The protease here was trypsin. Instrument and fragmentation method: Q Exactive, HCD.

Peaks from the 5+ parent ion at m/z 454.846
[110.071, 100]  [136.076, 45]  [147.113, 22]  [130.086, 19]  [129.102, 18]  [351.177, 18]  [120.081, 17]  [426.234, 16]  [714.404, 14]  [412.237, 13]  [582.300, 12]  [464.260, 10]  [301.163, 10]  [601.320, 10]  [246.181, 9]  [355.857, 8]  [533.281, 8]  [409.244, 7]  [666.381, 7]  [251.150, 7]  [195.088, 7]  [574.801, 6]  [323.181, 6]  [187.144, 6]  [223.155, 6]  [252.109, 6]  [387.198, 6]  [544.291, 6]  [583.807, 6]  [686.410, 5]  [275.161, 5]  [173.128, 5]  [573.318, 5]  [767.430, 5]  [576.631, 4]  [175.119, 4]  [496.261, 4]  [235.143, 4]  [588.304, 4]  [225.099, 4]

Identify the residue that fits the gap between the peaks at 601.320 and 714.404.
Here the gap is 113.084, a match for leucine or isoleucine (L/I) with its residue mass of 113.084.

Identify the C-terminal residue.
K, that is, lysine.

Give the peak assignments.
110.071 [immonium H], 129.102 [y1-H2O], 130.086 [y1-NH3], 136.076 [immonium Y], 147.113 [y1], 195.088 [b2], 223.155 [LH-CO internal], 225.099 [SH internal], 246.181 [y2], 251.150 [LH internal], 252.109 [b3], 301.163 [b6++], 323.181 [a4], 351.177 [b4], 355.857 [b10+++], 409.244 [y3], 426.234 [b8++], 464.260 [b5], 496.261 [y9++], 533.281 [b10++], 544.291 [y10-NH3++], 574.801 [b11-H2O++], 583.807 [b11++], 588.304 [b17+++], 601.320 [b6], 666.381 [y6], 686.410 [a7], 714.404 [b7], 767.430 [y7]

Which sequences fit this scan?
* HGGVLHIHVDTISHTGTVYVK [0.99]

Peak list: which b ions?
b2, b3, b4, b5, b6, b7, b8, b10, b11 and b17.

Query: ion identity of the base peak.
m/z 110.071 represents immonium H, namely the immonium ion of histidine.